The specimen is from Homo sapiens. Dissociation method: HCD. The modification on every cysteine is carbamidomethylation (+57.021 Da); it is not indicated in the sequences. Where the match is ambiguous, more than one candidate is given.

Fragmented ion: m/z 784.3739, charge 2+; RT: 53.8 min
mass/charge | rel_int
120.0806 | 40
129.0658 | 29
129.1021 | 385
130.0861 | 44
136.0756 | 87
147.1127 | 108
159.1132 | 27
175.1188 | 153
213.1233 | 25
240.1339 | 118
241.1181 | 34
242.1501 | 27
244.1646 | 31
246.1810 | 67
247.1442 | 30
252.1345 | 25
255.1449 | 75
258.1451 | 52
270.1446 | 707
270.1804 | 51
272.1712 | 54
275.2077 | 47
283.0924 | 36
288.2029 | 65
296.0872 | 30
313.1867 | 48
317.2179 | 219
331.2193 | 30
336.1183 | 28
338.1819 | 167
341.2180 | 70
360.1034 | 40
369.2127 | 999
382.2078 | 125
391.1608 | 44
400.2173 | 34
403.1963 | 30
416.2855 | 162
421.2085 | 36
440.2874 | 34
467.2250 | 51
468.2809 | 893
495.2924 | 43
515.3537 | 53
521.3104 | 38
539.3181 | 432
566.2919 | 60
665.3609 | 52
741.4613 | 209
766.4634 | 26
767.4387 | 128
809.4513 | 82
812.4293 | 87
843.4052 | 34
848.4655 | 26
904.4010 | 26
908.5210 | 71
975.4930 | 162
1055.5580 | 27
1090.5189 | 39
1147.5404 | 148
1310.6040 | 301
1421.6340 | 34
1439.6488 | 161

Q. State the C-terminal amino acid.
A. R (arginine).

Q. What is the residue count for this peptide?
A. Residue count: 12.

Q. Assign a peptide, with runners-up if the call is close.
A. KEYGDYFVVEYR
Reliability: 0.99

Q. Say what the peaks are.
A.
120.0806 Imm-F
136.0756 Imm-Y
175.1188 y1
240.1339 b2-H2O
241.1181 b2-NH3
258.1451 b2
336.1183 int YGD
338.1819 y2
403.1963 b3-H2O
421.2085 b3
467.2250 y3
566.2919 y4
665.3609 y5
812.4293 y6
975.4930 y7
1090.5189 y8
1147.5404 y9
1310.6040 y10
1421.6340 y11-H2O
1439.6488 y11

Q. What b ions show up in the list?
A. b2 and b3.

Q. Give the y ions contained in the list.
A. y1, y2, y3, y4, y5, y6, y7, y8, y9, y10 and y11.

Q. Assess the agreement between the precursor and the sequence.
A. The mass error is -1.4 ppm, as the calculated m/z is 784.3750.

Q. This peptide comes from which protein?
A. Mucin-17 (MUC17, Q685J3), residues 4322 to 4333.